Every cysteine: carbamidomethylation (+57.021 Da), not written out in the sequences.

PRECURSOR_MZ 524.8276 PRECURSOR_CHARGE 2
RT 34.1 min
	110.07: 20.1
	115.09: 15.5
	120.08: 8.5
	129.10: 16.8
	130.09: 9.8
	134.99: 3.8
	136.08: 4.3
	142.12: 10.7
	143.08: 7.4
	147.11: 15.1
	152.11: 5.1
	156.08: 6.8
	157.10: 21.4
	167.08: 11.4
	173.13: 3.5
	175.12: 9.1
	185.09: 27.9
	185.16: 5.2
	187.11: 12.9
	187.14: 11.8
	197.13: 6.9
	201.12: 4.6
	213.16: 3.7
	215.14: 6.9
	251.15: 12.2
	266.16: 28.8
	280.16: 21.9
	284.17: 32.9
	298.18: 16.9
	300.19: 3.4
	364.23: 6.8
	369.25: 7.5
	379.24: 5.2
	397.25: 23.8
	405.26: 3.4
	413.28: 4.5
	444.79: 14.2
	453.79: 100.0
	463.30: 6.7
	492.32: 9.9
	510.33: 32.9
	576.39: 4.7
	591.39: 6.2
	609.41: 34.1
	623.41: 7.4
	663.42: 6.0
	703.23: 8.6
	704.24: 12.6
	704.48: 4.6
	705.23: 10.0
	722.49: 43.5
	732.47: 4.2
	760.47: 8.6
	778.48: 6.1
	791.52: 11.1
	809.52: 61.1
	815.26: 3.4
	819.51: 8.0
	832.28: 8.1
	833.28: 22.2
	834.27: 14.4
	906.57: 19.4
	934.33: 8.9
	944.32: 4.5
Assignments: 147.11 [y1] | 284.17 [y2] | 510.33 [y4] | 609.41 [y5] | 722.49 [y6] | 809.52 [y7] | 405.26 [y7(2+)] | 906.57 [y8] | 453.79 [y8(2+)] | 143.08 [b2] | 129.10 [y1-H2O] | 130.09 [y1-NH3] | 266.16 [y2-H2O] | 791.52 [y7-H2O] | 444.79 [y8-H2O(2+)] | 115.09 [a2] | 157.10 [PS-CO internal] | 167.08 [PS-H2O internal] | 173.13 [SL-CO internal] | 185.09 [PS internal] | 185.16 [LV-CO internal] | 201.12 [SL internal] | 213.16 [LV internal] | 251.15 [IH internal] | 280.16 [PSL-H2O internal] | 298.18 [PSL internal] | 300.19 [SLV internal] | 364.23 [LIH internal] | 413.28 [SLVL internal] | 463.30 [VLIH internal] | 623.41 [PSLVLI internal] | 110.07 [Imm-H]
Hits:
  AAPSLVLIHK [secure]
PTMs: none
Error: -3.3 ppm
Cleavages seen: 7 of 9
Organism: Homo sapiens
Measured neutral mass: 1047.641 Da
Residues the ladder does not order: none

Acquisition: In terms of species, the sample is from Homo sapiens. The data were collected using HCD fragmentation.